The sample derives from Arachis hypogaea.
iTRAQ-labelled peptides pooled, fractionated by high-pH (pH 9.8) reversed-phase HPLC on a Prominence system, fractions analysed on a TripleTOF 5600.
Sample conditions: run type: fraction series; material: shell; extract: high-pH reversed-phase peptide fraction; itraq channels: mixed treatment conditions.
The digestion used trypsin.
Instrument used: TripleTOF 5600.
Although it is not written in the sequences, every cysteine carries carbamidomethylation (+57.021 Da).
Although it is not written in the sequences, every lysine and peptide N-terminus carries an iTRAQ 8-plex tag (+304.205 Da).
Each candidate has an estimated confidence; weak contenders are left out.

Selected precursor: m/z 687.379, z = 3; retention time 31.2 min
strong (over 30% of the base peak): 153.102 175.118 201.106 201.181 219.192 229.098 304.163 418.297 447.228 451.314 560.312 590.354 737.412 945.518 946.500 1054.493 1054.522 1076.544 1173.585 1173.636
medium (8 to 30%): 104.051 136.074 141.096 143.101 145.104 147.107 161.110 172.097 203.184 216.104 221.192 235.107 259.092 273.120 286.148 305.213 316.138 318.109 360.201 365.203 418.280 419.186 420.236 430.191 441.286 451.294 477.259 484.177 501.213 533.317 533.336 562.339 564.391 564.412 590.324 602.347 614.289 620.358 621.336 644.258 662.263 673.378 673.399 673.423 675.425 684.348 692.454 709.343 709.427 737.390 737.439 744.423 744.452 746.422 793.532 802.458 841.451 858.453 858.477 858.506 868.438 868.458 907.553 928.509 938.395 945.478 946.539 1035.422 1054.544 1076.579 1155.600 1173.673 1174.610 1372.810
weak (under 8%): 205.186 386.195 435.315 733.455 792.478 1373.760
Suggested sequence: DGLFMADVNTQLK (0.90)
Mods: only the fixed ones | Formula: C77[13C]14H150N22[15N]2O27S | Calculated monoisotopic mass: 2059.1233 Da | Explained intensity: 15% | Bond coverage: 10 of 12 | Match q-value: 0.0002
Annotated peaks:
* 104.05 = immonium M
* 305.21 = tag ion
* 420.24 = b1
* 451.31 = y1
* 477.26 = b2
* 562.34 = a3
* 564.41 = y2
* 590.35 = b3
* 675.43 = y3-NH3
* 692.45 = y3
* 737.41 = b4
* 868.46 = b5
* 907.55 = y5
* 1054.52 = b7